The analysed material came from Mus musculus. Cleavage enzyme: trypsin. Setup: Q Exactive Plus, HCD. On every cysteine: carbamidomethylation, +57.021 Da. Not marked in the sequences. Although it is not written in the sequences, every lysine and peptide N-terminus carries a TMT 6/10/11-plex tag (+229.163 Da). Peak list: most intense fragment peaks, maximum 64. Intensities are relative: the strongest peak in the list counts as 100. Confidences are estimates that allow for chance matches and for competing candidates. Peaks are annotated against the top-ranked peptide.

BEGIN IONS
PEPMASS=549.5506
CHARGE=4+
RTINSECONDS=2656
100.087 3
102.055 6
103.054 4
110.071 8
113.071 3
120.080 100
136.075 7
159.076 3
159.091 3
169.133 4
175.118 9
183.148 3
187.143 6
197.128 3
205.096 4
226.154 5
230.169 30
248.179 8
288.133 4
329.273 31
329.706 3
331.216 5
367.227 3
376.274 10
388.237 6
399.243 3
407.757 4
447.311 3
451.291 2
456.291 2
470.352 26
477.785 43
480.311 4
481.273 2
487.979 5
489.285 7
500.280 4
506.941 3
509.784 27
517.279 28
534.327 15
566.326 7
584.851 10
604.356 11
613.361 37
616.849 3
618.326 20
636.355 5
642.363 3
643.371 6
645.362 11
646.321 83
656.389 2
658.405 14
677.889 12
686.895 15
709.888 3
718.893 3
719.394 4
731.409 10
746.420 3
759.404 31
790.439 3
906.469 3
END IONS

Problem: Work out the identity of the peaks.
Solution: y1 376.274; y2 447.311; y4 658.405; y4^2 329.706; y5^2 407.757; y6^2 481.273; y7^2 509.784; y8^2 566.326; y9^2 616.849; y10^2 645.362; y11^2 718.893; b1 331.216; b2 388.237; b3 517.279; b4 646.321; b5 759.404; b6 906.469; y5-NH3^2 399.243; y7-CH4SO^2 477.785; y8-CH4SO^2 534.327; y9-CH4SO^2 584.851; y10-CH4SO^2 613.361; y10-H2O^2 636.355; y11-CH4SO^2 686.895; y11-H2O^2 709.888; a3 489.285; a4 618.326; a5 731.409; internal-GT 159.076; internal-FG 205.096; Imm-E 102.055; Imm-F 120.080; cleaved tag 230.169; y11^2 M+1 719.394

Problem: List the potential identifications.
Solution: TGEEIFGTIGM(ox)RPNAK
Reliability: 99%
Next best: none